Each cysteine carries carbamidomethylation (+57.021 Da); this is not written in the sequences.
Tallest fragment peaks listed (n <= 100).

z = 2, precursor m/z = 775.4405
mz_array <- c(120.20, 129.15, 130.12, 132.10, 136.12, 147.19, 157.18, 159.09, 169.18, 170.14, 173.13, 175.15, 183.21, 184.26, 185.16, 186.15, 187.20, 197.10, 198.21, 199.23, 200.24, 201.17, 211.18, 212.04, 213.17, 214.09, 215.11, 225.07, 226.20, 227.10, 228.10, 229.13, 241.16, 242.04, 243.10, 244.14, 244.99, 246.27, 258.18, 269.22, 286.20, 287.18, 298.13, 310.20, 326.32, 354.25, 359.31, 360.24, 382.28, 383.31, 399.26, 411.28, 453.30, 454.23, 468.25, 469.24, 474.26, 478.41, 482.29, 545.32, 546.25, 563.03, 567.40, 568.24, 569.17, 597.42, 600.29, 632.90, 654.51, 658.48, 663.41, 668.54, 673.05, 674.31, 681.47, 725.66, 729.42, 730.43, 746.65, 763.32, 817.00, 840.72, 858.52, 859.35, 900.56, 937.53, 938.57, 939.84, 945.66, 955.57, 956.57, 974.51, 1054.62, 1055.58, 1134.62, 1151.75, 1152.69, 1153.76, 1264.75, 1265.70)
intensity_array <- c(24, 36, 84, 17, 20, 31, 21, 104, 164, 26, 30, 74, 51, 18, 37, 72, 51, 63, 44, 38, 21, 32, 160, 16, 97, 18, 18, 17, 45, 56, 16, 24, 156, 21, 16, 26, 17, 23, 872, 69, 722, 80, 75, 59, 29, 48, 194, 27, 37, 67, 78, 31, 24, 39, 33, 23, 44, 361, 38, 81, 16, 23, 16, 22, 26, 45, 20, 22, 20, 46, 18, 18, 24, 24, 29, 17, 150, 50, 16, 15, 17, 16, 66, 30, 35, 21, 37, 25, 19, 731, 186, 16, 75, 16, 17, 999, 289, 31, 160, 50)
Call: WVLPVPEALADLAR (high)
Modifications: none
Formula: C73H116N18O19
Calculated mass: 1548.8664 Da
Error: +0.0 ppm
Intensity explained: 67%
Bond coverage: 12 of 13
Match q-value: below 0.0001
From protein: 1-deoxy-D-xylulose-5-phosphate synthase (dxs, A0QW19)
Position in protein: 536-549
Taxon: Mycolicibacterium smegmatis
Neutral mass: 1548.866 Da
Residues whose order the peaks leave open: W1-V2
Ions assigned: 157.18 -> y1-H2O, 175.15 -> y1, 229.13 -> y2-NH3, 246.27 -> y2, 258.18 -> a2, 286.20 -> b2, 359.31 -> y3, 360.24 -> y3 13C, 399.26 -> b3, 468.25 -> a4, 474.26 -> y4, 478.41 -> y9^2, 545.32 -> y5, 546.25 -> y5 13C, 632.90 -> y12^2, 658.48 -> y6, 729.42 -> y7, 730.43 -> y7 13C, 858.52 -> y8, 859.35 -> y8 13C, 937.53 -> y9-H2O, 938.57 -> y9-NH3, 955.57 -> y9, 956.57 -> y9 13C, 1054.62 -> y10, 1055.58 -> y10 13C, 1151.75 -> y11, 1152.69 -> y11 13C, 1264.75 -> y12, 1265.70 -> y12 13C

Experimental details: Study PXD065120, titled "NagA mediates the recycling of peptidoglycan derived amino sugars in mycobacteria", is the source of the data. Species: Mycolicibacterium smegmatis. Recorded for this sample: material: whole cells; medium: Middlebrook 7H9; time: mid-exponential phase (OD600 0.8); genotype: wild type. Proteins were digested with trypsin. Analysis was carried out on Orbitrap Fusion. Fragment tolerance: 0.5 m/z.